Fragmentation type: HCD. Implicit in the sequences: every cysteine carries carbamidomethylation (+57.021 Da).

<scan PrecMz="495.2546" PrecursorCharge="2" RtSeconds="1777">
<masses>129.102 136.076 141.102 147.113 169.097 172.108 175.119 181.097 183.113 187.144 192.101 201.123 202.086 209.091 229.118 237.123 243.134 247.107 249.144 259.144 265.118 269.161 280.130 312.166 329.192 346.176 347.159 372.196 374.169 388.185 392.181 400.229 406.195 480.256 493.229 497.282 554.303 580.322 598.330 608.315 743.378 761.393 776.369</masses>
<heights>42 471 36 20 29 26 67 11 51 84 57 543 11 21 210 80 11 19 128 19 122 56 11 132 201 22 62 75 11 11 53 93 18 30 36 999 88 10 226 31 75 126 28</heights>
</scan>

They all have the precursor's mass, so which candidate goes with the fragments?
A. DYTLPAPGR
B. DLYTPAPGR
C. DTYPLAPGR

Option: B; peptide: DLYTPAPGR. Counting the matched b and y ions gives 6 for A, 10 for B and 3 for C.

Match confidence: very strong
Interpreted peaks: 175.119: y1 | 329.192: y3 | 400.229: y4 | 497.282: y5 | 249.144: y5++ | 598.330: y6 | 761.393: y7 | 229.118: b2 | 392.181: b3 | 493.229: b4 | 312.166: y3-NH3 | 480.256: y5-NH3 | 580.322: y6-H2O | 743.378: y7-H2O | 372.196: y7-H2O++ | 374.169: b3-H2O | 201.123: a2 | 141.102: int(PA-CO) | 169.097: int(PA) | 237.123: int(YT-CO) | 247.107: int(YT-H2O) | 265.118: int(YT) | 136.076: imm(Y)